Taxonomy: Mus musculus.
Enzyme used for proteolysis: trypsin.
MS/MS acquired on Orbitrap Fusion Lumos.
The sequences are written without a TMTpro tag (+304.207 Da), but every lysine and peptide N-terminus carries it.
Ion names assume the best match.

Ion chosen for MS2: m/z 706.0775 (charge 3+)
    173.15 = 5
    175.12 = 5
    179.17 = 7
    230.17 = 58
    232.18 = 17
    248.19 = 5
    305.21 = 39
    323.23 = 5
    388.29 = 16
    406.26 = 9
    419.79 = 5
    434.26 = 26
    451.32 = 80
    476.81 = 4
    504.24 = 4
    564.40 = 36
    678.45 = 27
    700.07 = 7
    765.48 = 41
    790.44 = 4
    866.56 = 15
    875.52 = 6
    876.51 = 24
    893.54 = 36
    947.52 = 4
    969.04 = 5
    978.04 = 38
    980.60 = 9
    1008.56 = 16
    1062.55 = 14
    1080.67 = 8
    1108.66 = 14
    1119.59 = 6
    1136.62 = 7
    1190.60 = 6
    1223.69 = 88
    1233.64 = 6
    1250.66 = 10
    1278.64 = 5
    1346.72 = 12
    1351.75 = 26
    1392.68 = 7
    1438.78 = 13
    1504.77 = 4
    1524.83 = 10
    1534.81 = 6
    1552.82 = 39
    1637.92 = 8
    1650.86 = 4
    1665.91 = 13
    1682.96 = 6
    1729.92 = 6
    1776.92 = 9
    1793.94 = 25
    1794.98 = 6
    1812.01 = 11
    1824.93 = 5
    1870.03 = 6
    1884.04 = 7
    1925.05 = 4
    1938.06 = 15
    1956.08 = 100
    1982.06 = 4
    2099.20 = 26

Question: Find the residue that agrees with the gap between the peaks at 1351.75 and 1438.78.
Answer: The interval measures 87.03 and matches serine (S), residue mass 87.03.

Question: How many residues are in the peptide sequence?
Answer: 10 residues in total.

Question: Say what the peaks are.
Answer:
  451.32 y_1 +K
  564.40 y_2 +L
  678.45 y_3 +N
  765.48 y_4 +S
  893.54 y_5 +Q
  1008.56 y_6 +D
  1136.62 y_7 +Q
  1250.66 y_8 +N
  1682.96 y_9 +K
  434.26 b_1 +E
  866.56 b_2 +K
  980.60 b_3 +N
  1108.66 b_4 +Q
  1223.69 b_5 +D
  1351.75 b_6 +Q
  1438.78 b_7 +S
  1552.82 b_8 +N
  1665.91 b_9 +L
  875.52 y_5-H2O
  876.51 y_5-NH3
  1119.59 y_7-NH3
  1233.64 y_8-NH3
  1534.81 b_8-H2O
  406.26 a_1
  1080.67 a_4
  1524.83 a_8
  700.07 prec-H2O+++
  790.44 internal KNQD
  305.21 tag ion

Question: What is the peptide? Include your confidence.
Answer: EKNQDQSNLK
ID confidence: 99%
Next best: n/a

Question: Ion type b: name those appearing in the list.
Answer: b1, b2, b3, b4, b5, b6, b7, b8 and b9.

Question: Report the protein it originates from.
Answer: Phosphopentomutase (Pgm2, Q7TSV4), residues 369 to 378.

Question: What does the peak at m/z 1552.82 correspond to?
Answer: For m/z 1552.82, the assignment is b_8: the first 8 residues (EKNQDQSN), charge 1+.

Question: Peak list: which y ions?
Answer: y1, y2, y3, y4, y5, y6, y7, y8 and y9.